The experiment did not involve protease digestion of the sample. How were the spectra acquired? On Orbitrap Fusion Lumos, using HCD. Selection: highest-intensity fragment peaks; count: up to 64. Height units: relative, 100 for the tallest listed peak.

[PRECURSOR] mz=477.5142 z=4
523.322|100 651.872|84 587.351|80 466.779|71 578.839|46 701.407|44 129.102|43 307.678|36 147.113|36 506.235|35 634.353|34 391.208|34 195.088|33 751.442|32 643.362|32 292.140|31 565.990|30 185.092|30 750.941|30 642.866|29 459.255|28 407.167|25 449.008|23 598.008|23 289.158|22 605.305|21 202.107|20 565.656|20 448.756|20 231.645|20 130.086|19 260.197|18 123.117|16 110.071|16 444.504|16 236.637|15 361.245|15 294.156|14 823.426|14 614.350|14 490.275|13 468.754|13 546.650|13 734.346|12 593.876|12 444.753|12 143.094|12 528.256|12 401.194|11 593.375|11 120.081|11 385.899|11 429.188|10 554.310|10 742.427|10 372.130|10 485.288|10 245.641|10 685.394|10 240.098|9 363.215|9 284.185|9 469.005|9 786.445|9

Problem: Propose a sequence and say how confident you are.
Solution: DPGHVVEQLSRSLQTLK [0.99]

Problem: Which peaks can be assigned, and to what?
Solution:
110.071 → H immonium
129.102 → y1-H2O
130.086 → y1-NH3
147.113 → y1
185.092 → a2
195.088 → internal-GH
260.197 → y2
292.140 → internal-PGH
294.156 → internal-GHV
361.245 → y3
391.208 → internal-PGHV
407.167 → b4
448.756 → y16++++
449.008 → y16++++ M+1
466.779 → y8++
490.275 → internal-PGHVV
506.235 → b5
523.322 → y9++
546.650 → y14+++
565.656 → y15+++
565.990 → y15+++ M+1
578.839 → y10-NH3++
587.351 → y10++
598.008 → y16+++
605.305 → b6
642.866 → y11-H2O++
643.362 → y11-NH3++
651.872 → y11++
701.407 → y12++
734.346 → b7
742.427 → y13-NH3++
750.941 → y13++
751.442 → y13++ M+1